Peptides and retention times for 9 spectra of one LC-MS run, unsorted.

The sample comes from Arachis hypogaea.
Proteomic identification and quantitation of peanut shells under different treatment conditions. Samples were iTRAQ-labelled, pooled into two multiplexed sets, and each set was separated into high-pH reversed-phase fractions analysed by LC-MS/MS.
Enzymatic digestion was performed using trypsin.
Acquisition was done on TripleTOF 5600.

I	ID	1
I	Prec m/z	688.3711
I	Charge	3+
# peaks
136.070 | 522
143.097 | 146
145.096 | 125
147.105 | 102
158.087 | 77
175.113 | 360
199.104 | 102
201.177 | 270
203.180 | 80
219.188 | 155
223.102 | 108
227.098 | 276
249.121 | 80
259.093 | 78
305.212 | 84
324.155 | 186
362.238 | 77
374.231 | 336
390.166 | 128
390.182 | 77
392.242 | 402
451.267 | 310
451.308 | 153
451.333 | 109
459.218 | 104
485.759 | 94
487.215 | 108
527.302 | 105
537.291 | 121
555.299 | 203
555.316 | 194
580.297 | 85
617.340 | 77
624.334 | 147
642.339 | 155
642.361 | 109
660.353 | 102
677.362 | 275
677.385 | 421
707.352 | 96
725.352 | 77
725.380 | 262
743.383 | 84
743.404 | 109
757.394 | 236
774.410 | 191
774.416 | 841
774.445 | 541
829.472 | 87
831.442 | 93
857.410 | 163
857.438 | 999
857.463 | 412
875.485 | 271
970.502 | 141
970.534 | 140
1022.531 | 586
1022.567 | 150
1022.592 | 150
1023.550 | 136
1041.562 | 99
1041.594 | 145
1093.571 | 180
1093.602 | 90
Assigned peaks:
249.121	FT internal
305.212	intact tag
324.155	PPE internal
390.166	PEY internal
392.242	b1
451.267	y3
537.291	b2-H2O
555.316	b2
580.297	y4
624.334	b3-H2O
642.339	b3
677.362	y5
725.380	b4-H2O
743.383	b4
757.394	y6-NH3
774.416	y6
857.438	b5
857.463	y7-H2O
970.502	b6
1022.531	y8
1023.550	b7-H2O
1041.562	b7
1093.571	y9
Top hit: [iTRAQ8plex]-SYSTNLAFTPPEYLR (high)
Retention time: 32.3 min

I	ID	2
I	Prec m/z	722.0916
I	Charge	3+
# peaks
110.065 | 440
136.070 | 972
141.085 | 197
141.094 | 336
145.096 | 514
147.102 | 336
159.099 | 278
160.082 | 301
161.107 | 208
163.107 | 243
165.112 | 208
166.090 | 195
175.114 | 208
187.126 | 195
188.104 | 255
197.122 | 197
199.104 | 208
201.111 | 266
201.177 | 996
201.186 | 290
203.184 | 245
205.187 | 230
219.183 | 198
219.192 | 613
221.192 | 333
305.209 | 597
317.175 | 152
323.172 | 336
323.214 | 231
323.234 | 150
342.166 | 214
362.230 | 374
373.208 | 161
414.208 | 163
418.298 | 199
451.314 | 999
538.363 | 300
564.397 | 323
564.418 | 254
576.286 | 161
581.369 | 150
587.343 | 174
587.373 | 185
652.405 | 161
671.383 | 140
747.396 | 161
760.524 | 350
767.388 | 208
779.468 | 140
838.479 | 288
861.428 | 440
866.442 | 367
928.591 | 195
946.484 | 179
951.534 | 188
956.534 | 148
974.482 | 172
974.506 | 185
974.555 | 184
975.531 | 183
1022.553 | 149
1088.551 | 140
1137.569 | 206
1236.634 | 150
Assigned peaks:
362.230	b1
451.314	y1
564.397	y2
587.343	b3
587.373	y8-NH3 2+
760.524	y4
861.428	b5
974.506	b6
1137.569	b7
1236.634	b8
Top hit: [iTRAQ8plex]-GPQC[Carbamidomethyl]NLYVPAPVLK[iTRAQ8plex] (high)
Retention time: 25.2 min

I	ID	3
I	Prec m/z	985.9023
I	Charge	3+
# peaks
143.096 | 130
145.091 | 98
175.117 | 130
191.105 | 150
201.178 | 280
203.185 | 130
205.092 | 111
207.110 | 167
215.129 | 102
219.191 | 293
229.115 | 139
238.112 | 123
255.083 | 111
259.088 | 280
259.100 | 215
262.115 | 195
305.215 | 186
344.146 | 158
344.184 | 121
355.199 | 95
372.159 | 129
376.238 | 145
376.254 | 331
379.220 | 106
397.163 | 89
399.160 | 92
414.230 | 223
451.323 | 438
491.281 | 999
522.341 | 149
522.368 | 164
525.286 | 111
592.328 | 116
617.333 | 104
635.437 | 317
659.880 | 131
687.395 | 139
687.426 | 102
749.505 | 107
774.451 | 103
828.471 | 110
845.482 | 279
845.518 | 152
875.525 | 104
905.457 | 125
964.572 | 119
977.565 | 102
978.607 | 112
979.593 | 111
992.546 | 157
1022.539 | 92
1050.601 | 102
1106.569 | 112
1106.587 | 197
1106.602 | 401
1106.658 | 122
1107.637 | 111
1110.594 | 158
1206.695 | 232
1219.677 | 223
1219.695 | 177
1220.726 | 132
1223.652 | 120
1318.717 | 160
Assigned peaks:
305.215	intact tag
344.146	EVD internal
355.199	PVSA internal
376.254	b1
451.323	y1
491.281	b2
522.368	y2
635.437	y3
687.395	b4
774.451	b5
845.482	b6
992.546	b7
1106.587	b9
1206.695	y8
1219.677	b10
1318.717	b11
Top hit: [iTRAQ8plex]-ADPVSAFGGIVAFNVEVDEVLAK[iTRAQ8plex] (high)
Retention time: 59.7 min

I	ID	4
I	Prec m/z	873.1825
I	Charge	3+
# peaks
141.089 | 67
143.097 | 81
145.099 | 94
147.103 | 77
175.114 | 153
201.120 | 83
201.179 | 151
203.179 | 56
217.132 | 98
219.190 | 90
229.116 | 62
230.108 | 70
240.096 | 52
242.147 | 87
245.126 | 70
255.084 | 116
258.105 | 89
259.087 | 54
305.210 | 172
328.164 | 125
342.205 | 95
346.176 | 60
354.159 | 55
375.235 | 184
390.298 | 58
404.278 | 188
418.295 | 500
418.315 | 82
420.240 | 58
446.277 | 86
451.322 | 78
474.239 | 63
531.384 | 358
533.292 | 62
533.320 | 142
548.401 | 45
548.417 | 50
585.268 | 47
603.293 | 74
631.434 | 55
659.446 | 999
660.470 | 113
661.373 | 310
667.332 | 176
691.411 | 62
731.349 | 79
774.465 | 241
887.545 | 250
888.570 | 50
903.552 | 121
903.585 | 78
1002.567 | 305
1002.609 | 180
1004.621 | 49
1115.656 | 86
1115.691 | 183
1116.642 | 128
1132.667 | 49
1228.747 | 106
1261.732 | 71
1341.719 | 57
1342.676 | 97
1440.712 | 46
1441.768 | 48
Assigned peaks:
342.205	LID internal
375.235	y3
390.298	a1
418.295	b1
446.277	y4
474.239	QPFT internal
531.384	b2
533.320	y5
631.434	a3
659.446	b3
661.373	y6
731.349	PFTQEQ internal
774.465	y7
887.545	y8
903.552	b5
1002.567	y9
1004.621	b6
1115.656	y10
1132.667	b7
1228.747	y11
1261.732	b8
Top hit: [iTRAQ8plex]-ILQPFTQEQLIDLLQSASLR (high)
Retention time: 58.8 min

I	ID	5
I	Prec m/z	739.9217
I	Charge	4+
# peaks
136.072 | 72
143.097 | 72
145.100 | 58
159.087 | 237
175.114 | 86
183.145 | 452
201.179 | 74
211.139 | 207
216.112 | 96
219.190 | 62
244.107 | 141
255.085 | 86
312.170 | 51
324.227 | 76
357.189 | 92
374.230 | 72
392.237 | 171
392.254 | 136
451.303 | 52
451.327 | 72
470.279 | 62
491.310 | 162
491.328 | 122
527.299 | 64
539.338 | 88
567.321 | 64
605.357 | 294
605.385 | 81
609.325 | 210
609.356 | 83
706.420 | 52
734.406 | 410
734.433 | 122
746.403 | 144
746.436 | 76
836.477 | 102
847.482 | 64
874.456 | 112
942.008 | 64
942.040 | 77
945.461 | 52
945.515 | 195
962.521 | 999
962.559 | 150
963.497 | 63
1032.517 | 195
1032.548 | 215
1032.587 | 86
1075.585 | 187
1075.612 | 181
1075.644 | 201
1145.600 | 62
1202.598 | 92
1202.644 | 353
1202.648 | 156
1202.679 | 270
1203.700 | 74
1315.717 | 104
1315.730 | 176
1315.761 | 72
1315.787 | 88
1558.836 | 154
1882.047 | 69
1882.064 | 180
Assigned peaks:
324.227	LPI internal
470.279	ILGW internal
491.310	b2
605.357	b3
609.325	y5
734.406	b4
746.403	y6
847.482	b5
874.456	y7
962.521	b6
1032.517	y9
1075.585	b7
1145.600	y10
1202.644	y11
1315.717	y12
1558.836	y14
1882.047	y17
Top hit: [iTRAQ8plex]-SVNELDLPILGWLGLSAQHGTIYR (high)
Retention time: 58.4 min

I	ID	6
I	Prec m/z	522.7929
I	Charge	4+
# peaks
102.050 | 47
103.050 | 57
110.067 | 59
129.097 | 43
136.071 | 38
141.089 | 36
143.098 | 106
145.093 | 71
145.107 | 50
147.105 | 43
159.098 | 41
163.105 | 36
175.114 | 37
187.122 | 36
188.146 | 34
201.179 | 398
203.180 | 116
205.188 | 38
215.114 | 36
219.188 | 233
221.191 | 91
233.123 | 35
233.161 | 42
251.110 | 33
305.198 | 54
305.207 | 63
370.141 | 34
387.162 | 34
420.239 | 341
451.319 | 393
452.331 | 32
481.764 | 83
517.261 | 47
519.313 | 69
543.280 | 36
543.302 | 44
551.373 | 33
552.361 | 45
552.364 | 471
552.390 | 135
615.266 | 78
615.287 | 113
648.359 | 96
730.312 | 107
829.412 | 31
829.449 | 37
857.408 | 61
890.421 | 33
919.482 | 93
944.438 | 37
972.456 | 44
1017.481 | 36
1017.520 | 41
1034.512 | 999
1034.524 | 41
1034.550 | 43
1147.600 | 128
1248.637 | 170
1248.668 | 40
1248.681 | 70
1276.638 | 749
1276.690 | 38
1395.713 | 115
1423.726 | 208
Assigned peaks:
387.162	RDD internal
420.239	b1
451.319	y1
519.313	b2
552.364	y2
648.359	b3
919.482	b5
1017.481	b6-NH3
1034.512	b6
1147.600	b7
1248.637	a8
1276.638	b8
1395.713	a9
1423.726	b9
Top hit: [iTRAQ8plex]-DVERDDIEFITK[iTRAQ8plex] (high)
Retention time: 20.8 min

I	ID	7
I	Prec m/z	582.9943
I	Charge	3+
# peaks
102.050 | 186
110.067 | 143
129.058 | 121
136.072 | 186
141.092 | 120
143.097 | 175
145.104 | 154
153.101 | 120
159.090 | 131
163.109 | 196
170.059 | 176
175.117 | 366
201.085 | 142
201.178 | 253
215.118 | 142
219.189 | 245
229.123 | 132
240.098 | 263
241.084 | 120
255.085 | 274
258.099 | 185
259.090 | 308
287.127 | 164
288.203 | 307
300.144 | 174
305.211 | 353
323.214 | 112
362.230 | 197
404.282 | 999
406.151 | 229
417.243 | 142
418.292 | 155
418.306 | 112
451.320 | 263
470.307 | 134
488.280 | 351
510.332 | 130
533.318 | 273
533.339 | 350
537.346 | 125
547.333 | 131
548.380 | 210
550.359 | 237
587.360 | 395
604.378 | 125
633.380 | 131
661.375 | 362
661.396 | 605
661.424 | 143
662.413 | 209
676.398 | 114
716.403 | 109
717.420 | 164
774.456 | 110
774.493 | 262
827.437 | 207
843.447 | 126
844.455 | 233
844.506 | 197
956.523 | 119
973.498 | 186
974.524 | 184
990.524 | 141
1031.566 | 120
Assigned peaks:
175.117	y1
288.203	y2
305.211	intact tag
404.282	b1
417.243	y3
488.280	y4
533.318	b2
587.360	y5
633.380	a3
661.375	b3
716.403	y6
774.456	b4
827.437	y7-NH3
844.455	y7
973.498	y8
1031.566	b6
Top hit: [iTRAQ8plex]-VEQLEQEVAELR (high)
Retention time: 47.0 min

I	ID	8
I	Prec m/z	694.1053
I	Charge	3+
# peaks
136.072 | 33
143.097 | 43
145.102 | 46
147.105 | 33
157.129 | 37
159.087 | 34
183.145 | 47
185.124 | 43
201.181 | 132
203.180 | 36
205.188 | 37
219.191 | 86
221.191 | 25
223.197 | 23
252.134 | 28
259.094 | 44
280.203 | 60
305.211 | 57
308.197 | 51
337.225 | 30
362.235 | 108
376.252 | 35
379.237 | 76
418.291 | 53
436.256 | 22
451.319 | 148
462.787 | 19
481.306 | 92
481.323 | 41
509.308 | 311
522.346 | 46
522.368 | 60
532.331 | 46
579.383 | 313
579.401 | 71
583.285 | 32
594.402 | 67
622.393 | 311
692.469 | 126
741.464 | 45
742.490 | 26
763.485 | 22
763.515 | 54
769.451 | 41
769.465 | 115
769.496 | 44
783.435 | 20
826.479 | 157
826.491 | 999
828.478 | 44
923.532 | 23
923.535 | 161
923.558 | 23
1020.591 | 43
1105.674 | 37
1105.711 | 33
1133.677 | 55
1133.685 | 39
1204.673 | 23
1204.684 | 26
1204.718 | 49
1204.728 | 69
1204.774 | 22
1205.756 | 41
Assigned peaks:
252.134	GPP internal
308.197	PPI internal
362.235	b1
379.237	PPIA internal
451.319	y1
481.306	a2
509.308	b2
522.346	y2
579.383	y3
594.402	a3
622.393	b3
692.469	y4
741.464	a4
763.485	y5
769.451	b4
826.479	b5
923.532	b6
1020.591	b7
1105.674	a8
1133.677	b8
1204.718	b9
Top hit: [iTRAQ8plex]-GFIFGPPIALAIGAK[iTRAQ8plex] (high)
Retention time: 52.2 min

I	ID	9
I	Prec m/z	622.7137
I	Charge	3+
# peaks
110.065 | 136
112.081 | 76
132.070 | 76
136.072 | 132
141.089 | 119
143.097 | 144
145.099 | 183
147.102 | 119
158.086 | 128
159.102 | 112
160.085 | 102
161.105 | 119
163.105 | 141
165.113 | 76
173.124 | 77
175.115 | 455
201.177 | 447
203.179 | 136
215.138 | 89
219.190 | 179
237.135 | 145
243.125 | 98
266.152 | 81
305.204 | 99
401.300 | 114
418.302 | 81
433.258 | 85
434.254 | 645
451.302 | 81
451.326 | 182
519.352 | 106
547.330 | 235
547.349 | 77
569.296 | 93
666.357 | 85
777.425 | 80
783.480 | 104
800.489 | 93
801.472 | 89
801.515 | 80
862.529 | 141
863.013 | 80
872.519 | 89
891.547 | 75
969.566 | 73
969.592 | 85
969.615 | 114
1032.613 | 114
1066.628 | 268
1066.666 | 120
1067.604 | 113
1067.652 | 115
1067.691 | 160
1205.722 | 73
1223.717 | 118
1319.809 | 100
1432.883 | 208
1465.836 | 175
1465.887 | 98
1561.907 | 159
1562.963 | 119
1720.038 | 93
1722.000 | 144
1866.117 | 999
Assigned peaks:
434.254	b1
519.352	a2
547.330	b2
569.296	PAASLE internal
783.480	b4-NH3
800.489	b4
801.472	y7
872.519	y8
969.566	y9
1066.628	y10
1205.722	y11-NH3
1223.717	b9
1432.883	y13
1465.836	b11
1561.907	b12-NH3
1866.117	precursor
Top hit: [iTRAQ8plex]-ELPRPPAASLELIR (high)
Retention time: 26.3 min